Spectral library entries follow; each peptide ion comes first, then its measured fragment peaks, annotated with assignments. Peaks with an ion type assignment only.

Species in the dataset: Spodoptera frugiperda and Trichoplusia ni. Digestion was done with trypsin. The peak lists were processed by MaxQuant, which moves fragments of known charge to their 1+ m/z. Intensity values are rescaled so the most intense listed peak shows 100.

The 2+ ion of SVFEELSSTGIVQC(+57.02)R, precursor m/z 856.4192
120.081 100 Imm-F
159.113 24 a2
175.119 33 y1
187.108 24 b2
254.149 10 int. TGI-H2O
272.159 11 int. TGI
334.177 14 b3
335.149 14 y2
371.227 9 int. TGIV
406.161 33 int. FEE
562.276 27 y4
592.261 8 b5
732.382 33 y6
833.429 23 y7
920.462 38 y8
1007.494 72 y9
1120.579 31 y10
1249.619 18 b12
1378.662 9 y12
Confidence in the match: 0.99

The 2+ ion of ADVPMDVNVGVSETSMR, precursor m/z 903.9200
175.119 26 y1
187.071 8 b2
197.128 5 int. VP
201.106 23 int. PM-CO
229.100 13 int. PM
258.145 4 a3
286.139 7 b3
344.127 69 int. PMD
383.195 5 b4
393.190 4 y3
443.196 20 int. DVPM
494.240 16 y4
557.238 12 int. PMDVN
623.283 5 y5
656.307 12 int. PMDVNV
710.314 29 y6
761.357 5 y14++
809.380 11 y7
866.403 100 y8
965.472 33 y9
1062.487 6 y10-NH3
1079.515 66 y10
1178.583 29 y11
1293.611 36 y12
1424.652 10 y13
1521.705 32 y14
Confidence in the match: 0.99

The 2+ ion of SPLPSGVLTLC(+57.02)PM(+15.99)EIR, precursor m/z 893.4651
157.097 55 a2
175.119 25 y1
185.092 90 b2
224.102 11 int. PSG-H2O
242.113 27 int. PSG
280.165 23 b3-H2O
288.203 19 y2
298.177 34 b3
341.182 45 int. PSGV
454.267 20 int. PSGVL
597.338 16 y5-CH4SO
661.334 22 y5
757.367 24 y6-CH4SO
821.365 21 y6
870.450 20 y7-CH4SO
934.447 19 y7
971.498 43 y8-CH4SO
1035.496 42 y8
1084.583 58 y9-CH4SO
1148.583 45 y9
1240.669 12 y11-CH4SO
1304.681 10 y11
1327.701 22 y12-CH4SO
1391.707 12 y12
1424.757 100 y13-CH4SO
1488.754 39 y13
Confidence in the match: 0.99

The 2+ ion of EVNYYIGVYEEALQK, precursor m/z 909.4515
129.102 16 y1-H2O
130.086 8 y1-NH3
136.076 89 Imm-Y
147.113 13 y1
201.123 47 a2
211.108 38 b2-H2O
214.119 9 int. VN
229.118 25 b2
242.150 10 int. LQ
250.119 48 int. NY-CO
257.161 14 y2-H2O
258.145 28 y2-NH3
275.171 20 y2
278.115 35 int. NY
293.113 28 int. YE
299.140 11 int. YY-CO
325.151 100 b3-H2O
327.133 10 int. YY
330.129 12 int. EEA
343.161 69 b3
377.182 7 int. VNY
388.256 26 y3
422.157 19 int. YEE
441.178 44 int. NYY
449.202 6 int. GVYE
459.293 36 y4
478.231 18 a4
488.213 28 b4-H2O
493.193 14 int. YEEA
506.225 24 b4
588.338 21 y5
641.292 5 a5
669.288 5 b5
717.375 16 y6
880.441 36 y7
979.510 10 y8
1019.514 6 y9-NH3
1036.531 73 y9
1149.615 41 y10
1312.678 22 y11
Confidence in the match: 0.99

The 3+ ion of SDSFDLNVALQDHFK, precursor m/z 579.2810
110.072 33 Imm-H
120.081 100 Imm-F
129.102 23 y1-H2O
130.087 16 y1-NH3
147.113 27 y1
175.072 71 a2
203.066 87 b2
272.087 15 b3-H2O
290.098 14 b3
294.181 40 y2
332.126 15 int. DSF-H2O
343.161 22 int. DLN
350.135 51 int. DSF
431.241 42 y3
470.251 9 y8-H2O++
494.235 10 int. LQDH
546.268 20 y4
657.305 19 y5-NH3
674.325 25 y5
787.411 54 y6
858.446 83 y7
957.516 27 y8
1071.557 21 y9
Confidence in the match: 0.99